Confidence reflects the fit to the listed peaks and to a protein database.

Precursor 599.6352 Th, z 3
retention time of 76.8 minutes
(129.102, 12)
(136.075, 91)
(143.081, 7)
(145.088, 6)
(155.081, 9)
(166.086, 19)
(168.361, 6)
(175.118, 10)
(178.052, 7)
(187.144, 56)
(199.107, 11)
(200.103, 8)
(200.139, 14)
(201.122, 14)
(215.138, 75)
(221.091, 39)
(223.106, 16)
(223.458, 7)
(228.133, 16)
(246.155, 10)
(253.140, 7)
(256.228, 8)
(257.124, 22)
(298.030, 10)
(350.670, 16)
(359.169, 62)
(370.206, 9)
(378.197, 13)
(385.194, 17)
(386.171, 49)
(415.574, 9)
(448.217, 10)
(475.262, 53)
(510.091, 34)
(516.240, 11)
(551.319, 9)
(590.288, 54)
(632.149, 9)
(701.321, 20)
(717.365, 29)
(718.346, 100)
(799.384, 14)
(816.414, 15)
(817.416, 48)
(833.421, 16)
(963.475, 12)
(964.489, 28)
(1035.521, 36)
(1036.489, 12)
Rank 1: AANLYTQAFVQN[Deamidated]TQAR, 98%
Modified residues: deamidation on N12
Formula: C78H121N23O26
Intensity explained: 50%
Bond coverage: 11 of 15
Precursor neutral mass: 1795.884 Da
Residues the ladder does not order: Y5-Q7, T13-Q14
Peak labels: y6 = 718.346, Imm-Y = 136.075, y5 = 590.288, y4 = 475.262, y7 = 817.416, y9 = 1035.521, y8 = 964.489, b3 = 257.124, y6-NH3 = 701.321, b8 = 833.421, y6-H2O++ = 350.670, NL internal = 228.133, NL-CO internal = 200.139, b5-NH3 = 516.240, TQAF internal = 448.217, y2 = 246.155, y1 = 175.118, b4 = 370.206, QA internal = 200.103, b2 = 143.081

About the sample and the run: The sample: organism: bacterioplankton community (unclassified bacteria); material: seawater, 0.2-3 µm filter fraction (free-living bacteria); setting: coastal North Sea, 1 m depth, spring phytoplankton bloom; time: sampling day 7; time of day: 9 pm (late); fraction: gel slice 20. For digestion, trypsin was used. The mass spectrometer used was Q Exactive, with HCD as the fragmentation method.